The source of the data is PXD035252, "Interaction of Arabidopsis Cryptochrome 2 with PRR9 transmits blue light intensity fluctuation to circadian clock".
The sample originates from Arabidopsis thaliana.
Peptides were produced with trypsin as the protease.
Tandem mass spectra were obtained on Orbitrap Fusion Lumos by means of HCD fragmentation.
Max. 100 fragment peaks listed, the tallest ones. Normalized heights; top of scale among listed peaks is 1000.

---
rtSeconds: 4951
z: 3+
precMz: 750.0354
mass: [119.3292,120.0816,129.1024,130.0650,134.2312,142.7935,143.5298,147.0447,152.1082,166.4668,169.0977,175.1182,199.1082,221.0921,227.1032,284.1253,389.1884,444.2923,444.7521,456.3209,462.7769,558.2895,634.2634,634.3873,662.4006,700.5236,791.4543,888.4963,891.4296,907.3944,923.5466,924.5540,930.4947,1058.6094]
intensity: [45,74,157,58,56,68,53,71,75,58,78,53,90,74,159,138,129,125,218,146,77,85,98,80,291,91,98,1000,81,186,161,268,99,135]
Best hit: SSVKTEDC(cam)PADGLPEFALVGR (good, 90%)
PTMs: carbamidomethylation on C8 | Formula: C96H154N26O34S | Monoisotopic mass: 2247.0841 Da | Explained intensity: 57% | Backbone bonds with an ion: 7 of 20 | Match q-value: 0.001 | Neutral mass: 2247.084 Da
Identified fragments: 120.0816: F immonium, 169.0977: internal-PA, 175.1182: y1+, 199.1082: internal-PE-CO, 227.1032: internal-PE, 284.1253: internal-PAD, 444.2923: y4+, 444.7521: y8++, 662.4006: y6+, 791.4543: y7+, 888.4963: y8+, 907.3944: b8+, 1058.6094: y10+